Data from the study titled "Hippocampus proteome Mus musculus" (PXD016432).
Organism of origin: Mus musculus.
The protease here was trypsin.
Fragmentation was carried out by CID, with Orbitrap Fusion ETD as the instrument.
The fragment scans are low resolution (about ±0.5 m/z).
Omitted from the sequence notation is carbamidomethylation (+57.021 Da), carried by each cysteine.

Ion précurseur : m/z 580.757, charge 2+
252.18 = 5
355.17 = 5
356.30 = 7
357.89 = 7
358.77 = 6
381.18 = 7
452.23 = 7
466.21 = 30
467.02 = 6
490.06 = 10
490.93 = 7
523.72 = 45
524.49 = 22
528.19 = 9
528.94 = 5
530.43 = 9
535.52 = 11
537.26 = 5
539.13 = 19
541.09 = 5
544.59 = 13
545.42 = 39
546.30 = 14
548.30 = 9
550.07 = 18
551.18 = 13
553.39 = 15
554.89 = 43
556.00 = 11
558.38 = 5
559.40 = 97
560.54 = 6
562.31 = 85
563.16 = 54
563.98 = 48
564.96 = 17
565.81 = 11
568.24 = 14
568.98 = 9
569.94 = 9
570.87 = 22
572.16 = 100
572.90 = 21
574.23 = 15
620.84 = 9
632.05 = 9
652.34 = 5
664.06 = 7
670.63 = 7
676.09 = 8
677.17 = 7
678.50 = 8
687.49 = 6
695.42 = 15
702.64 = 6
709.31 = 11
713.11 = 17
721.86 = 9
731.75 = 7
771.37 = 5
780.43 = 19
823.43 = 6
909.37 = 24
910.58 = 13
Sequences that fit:
1) [Carbamyl]-AHEAQDAGYR (0.80)
Peak assignments:
b2: 252.18
y6 2+: 355.17
b3: 381.18
b4: 452.23
y4: 466.21
y4 13C: 467.02
y9 2+: 523.72
b5-H2O: 562.31
p-H2O 2+: 572.16
b6: 695.42
y6: 709.31
y7: 780.43
b8: 823.43
y8: 909.37